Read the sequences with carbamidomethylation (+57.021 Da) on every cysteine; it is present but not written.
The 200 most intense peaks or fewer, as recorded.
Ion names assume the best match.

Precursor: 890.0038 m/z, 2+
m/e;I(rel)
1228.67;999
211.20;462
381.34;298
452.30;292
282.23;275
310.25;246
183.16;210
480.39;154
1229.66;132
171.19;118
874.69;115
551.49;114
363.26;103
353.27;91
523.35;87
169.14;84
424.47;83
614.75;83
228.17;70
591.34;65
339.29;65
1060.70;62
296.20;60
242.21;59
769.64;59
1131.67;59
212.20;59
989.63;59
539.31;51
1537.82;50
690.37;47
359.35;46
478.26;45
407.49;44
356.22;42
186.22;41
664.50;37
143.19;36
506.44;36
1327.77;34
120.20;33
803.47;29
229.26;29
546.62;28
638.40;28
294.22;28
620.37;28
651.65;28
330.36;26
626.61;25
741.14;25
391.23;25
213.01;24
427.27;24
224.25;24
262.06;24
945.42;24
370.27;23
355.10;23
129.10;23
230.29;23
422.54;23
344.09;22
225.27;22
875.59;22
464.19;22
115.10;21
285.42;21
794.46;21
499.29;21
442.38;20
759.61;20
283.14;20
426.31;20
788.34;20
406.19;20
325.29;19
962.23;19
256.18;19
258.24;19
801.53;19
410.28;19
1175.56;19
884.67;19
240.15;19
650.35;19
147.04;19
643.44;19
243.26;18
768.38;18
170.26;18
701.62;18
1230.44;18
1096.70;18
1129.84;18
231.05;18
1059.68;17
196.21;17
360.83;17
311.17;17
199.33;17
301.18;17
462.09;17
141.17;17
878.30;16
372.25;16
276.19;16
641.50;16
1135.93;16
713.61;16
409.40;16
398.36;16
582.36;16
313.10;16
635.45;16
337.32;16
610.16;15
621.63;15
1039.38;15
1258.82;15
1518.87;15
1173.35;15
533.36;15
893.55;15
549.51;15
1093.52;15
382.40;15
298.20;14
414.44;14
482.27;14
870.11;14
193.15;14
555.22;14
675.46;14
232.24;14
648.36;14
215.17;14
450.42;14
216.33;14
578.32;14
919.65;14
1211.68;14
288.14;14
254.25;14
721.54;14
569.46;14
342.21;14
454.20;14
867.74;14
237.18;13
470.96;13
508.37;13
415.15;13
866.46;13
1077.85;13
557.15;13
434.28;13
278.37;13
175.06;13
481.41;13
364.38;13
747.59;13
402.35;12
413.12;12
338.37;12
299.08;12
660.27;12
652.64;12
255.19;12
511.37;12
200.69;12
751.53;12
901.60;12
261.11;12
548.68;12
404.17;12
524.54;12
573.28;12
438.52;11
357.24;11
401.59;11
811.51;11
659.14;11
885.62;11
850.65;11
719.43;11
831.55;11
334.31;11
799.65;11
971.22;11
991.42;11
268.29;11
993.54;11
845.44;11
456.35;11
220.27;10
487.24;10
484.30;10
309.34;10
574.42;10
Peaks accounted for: y(3) +STR = 363.26 | y(4) +D = 478.26 | y(5) +L = 591.34 | y(6) +V = 690.37 | y(7) +L = 803.47 | y(8) +A = 874.69 | y(9) +D = 989.63 | y(10) +A = 1060.70 | y(11) +A = 1131.67 | y(12) +P = 1228.67 | y(12) 2+ = 614.75 | y(13) +V = 1327.77 | y(13) 2+ = 664.50 | y(15) +PL = 1537.82 | y(15) 2+ = 769.64 | b(2) +AV = 171.19 | b(3) +A = 242.21 | b(4) +P = 339.29 | b(5) +L = 452.30 | b(6) +V = 551.49 | b(3)-H2O = 224.25 | a(2) = 143.19 | a(5) = 424.47 | a(6) = 523.35 | y(3) isotope = 364.38 | y(8) isotope = 875.59 | y(12) isotope = 1229.66
Proposed peptide: AVAPLVPAADALVLDSTR (confident, 99%)
Modified residues: none; Chemical formula: C79H135N21O25; Error: -0.4 ppm; Cleavages seen: 14 of 17; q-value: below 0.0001; Measured neutral mass: 1777.993 Da; Order taken from the database: A1-V2, S16-R18

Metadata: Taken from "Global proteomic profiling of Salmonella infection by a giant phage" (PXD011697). The origin of the sample is Salmonella phage SPN3US. The peptides come from proteins digested with trypsin. Instrument for these spectra: Orbitrap Fusion Lumos. Fragment m/z values are accurate only to about 0.5.